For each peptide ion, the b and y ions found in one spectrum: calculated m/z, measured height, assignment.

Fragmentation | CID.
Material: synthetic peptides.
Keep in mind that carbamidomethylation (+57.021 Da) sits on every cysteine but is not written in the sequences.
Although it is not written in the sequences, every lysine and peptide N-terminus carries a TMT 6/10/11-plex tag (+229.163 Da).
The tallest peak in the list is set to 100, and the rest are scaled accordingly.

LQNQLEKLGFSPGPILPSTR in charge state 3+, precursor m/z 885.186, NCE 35
Masse 343.254 Int. 11 (b1),
Masse 392.240 Int. 1 (y7^2+),
Masse 460.251 Int. 33 (y4),
Masse 469.277 Int. 4 (y9^2+),
Masse 471.313 Int. 11 (b2),
Masse 512.793 Int. 5 (y10^2+),
Masse 573.336 Int. 10 (y5),
Masse 585.356 Int. 8 (b3),
Masse 586.327 Int. 3 (y11^2+),
Masse 614.838 Int. 1 (y12^2+),
Masse 656.903 Int. 55 (b7^2+),
Masse 671.380 Int. 3 (y13^2+),
Masse 686.420 Int. 5 (y6),
Masse 713.414 Int. 78 (b4),
Masse 741.956 Int. 38 (b9^2+),
Masse 783.472 Int. 18 (y7),
Masse 815.490 Int. 81 (b10^2+),
Masse 826.498 Int. 21 (b5),
Masse 840.494 Int. 16 (y8),
Masse 850.009 Int. 100 (y14^2+),
Masse 859.006 Int. 96 (b11^2+),
Masse 907.532 Int. 7 (b12^2+),
Masse 914.530 Int. 14 (y15^2+),
Masse 936.043 Int. 15 (b13^2+),
Masse 937.547 Int. 97 (y9),
Masse 955.541 Int. 29 (b6),
Masse 971.072 Int. 15 (y16^2+),
Masse 984.570 Int. 4 (b14^2+),
Masse 1024.579 Int. 42 (y10),
Masse 1035.101 Int. 8 (y17^2+),
Masse 1041.112 Int. 36 (b15^2+),
Masse 1092.123 Int. 21 (y18^2+),
Masse 1097.654 Int. 79 (b16^2+),
Masse 1146.180 Int. 4 (b17^2+),
Masse 1156.152 Int. 23 (y19^2+),
Masse 1171.647 Int. 19 (y11),
Masse 1189.696 Int. 7 (b18^2+),
Masse 1228.668 Int. 55 (y12),
Masse 1240.220 Int. 19 (b19^2+),
Masse 1312.799 Int. 4 (b7),
Masse 1341.753 Int. 16 (y13),
Masse 1425.883 Int. 4 (b8),
Masse 1482.904 Int. 1 (b9),
Masse 1629.973 Int. 4 (b10),
Masse 1699.010 Int. 4 (y14),
Masse 1717.005 Int. 5 (b11),
Masse 1828.053 Int. 1 (y15)

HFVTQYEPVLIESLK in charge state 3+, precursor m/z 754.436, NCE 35
Masse 376.276 Int. 57 (y1),
Masse 421.740 Int. 4 (b5^2+),
Masse 489.360 Int. 35 (y2),
Masse 503.271 Int. 8 (b6^2+),
Masse 514.298 Int. 1 (b2),
Masse 564.365 Int. 18 (y8^2+),
Masse 567.793 Int. 34 (b7^2+),
Masse 576.392 Int. 43 (y3),
Masse 613.366 Int. 4 (b3),
Masse 616.319 Int. 16 (b8^2+),
Masse 665.853 Int. 68 (b9^2+),
Masse 705.434 Int. 53 (y4),
Masse 714.414 Int. 2 (b4),
Masse 722.395 Int. 100 (b10^2+),
Masse 778.937 Int. 51 (b11^2+),
Masse 818.518 Int. 32 (y5),
Masse 842.472 Int. 7 (b5),
Masse 843.459 Int. 88 (b12^2+),
Masse 886.975 Int. 59 (b13^2+),
Masse 931.603 Int. 12 (y6),
Masse 943.517 Int. 22 (b14^2+),
Masse 1005.536 Int. 5 (b6),
Masse 1127.724 Int. 12 (y8),
Masse 1134.578 Int. 28 (b7),
Masse 1330.699 Int. 3 (b9),
Masse 1443.783 Int. 1 (b10)

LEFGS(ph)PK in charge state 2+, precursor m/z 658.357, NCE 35
Masse 343.254 Int. 29 (b1),
Masse 376.276 Int. 100 (y1),
Masse 472.297 Int. 9 (b2),
Masse 473.328 Int. 59 (y2),
Masse 487.233 Int. 3 (y6^2+),
Masse 619.365 Int. 15 (b3),
Masse 640.327 Int. 10 (y3),
Masse 676.387 Int. 2 (b4),
Masse 843.385 Int. 5 (b5),
Masse 844.417 Int. 4 (y5),
Masse 940.438 Int. 92 (b6),
Masse 973.459 Int. 49 (y6)